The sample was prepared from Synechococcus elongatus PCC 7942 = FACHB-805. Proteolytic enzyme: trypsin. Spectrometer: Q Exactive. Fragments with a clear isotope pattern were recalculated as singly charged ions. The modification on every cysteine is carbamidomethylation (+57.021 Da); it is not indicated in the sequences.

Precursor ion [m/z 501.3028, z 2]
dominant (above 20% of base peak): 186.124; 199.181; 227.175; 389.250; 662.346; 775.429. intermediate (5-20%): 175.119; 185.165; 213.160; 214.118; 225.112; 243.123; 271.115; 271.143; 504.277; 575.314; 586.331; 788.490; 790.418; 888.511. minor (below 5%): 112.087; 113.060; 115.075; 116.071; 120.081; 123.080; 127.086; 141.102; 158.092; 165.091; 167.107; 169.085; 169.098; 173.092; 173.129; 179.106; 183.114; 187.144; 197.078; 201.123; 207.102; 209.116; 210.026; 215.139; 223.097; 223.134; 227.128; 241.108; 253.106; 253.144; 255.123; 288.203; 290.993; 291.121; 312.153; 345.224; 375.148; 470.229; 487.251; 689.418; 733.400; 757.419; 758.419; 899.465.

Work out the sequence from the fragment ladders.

The precursor sits at m/z 501.3028 with charge 2+, so the neutral mass is 1000.591 Da.

y ladder, read from the C-terminal end, beginning with water plus a proton (19.018):
y1 175.119: +156.101 = R
y2 288.203: +113.084 = L/I
y3 389.250: +101.047 = T
y4 504.277: +115.027 = D
y5 575.314: +71.037 = A
y6 662.346: +87.032 = S
y7 775.429: +113.083 = L/I
y8 888.511: +113.082 = L/I
Remainder from the last y ion to MH+: 113.09 = L/I

ILLSADTLR, calculated mass 1000.592 Da, is the peptide that was matched. The steps do not tell L from I, so the letters chosen there are not shown by the ladders.

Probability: 99%
Peak assignments: immonium R-NH3 112.09 | y(1)-NH3 158.09 | internal-LS-CO 173.13 | y(1) 175.12 | internal-LS-H2O 183.11 | internal-TL-CO 187.14 | a(2) 199.18 | internal-LS 201.12 | internal-TL 215.14 | b(2) 227.18 | y(2) 288.20 | internal-SADT 375.15 | y(3) 389.25 | y(4)-NH3 487.25 | y(4) 504.28 | y(5) 575.31 | y(6) 662.35 | y(7)-H2O 757.42 | y(7) 775.43 | y(8) 888.51